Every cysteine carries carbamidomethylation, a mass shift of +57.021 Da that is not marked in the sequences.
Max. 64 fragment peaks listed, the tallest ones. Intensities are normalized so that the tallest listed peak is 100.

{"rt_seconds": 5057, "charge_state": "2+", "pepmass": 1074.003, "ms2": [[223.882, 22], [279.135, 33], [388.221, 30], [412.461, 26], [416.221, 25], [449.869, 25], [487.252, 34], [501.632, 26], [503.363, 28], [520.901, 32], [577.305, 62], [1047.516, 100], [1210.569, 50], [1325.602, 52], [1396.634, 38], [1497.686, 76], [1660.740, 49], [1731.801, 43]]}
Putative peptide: ASSGLAYTADYPNATSPDFAK
Probability correct: 0.90
PTMs: none
Chemical formula: C95H139N23O34
Calculated mass: 2145.9855 Da
Matched intensity: 74%
Bonds covered: 8 of 20
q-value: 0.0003
Organism: Saccharomyces cerevisiae
Precursor neutral mass: 2145.991 Da
Order not shown by the fragments: A1-L5, P12-S16, P17-K21
Ion assignments: {"577.305": "y5", "1047.516": "y10", "1210.569": "y11", "1325.602": "y12", "1396.634": "y13", "1497.686": "y14", "1660.740": "y15", "1731.801": "y16", "416.221": "b5", "487.252": "b6", "388.221": "a5"}

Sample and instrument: Sample: Saccharomyces cerevisiae. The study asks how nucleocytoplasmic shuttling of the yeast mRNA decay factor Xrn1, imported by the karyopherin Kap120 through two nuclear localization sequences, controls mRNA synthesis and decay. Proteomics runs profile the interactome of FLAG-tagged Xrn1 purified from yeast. Digested with trypsin. The instrument in this experiment was Q Exactive; ions were fragmented by HCD.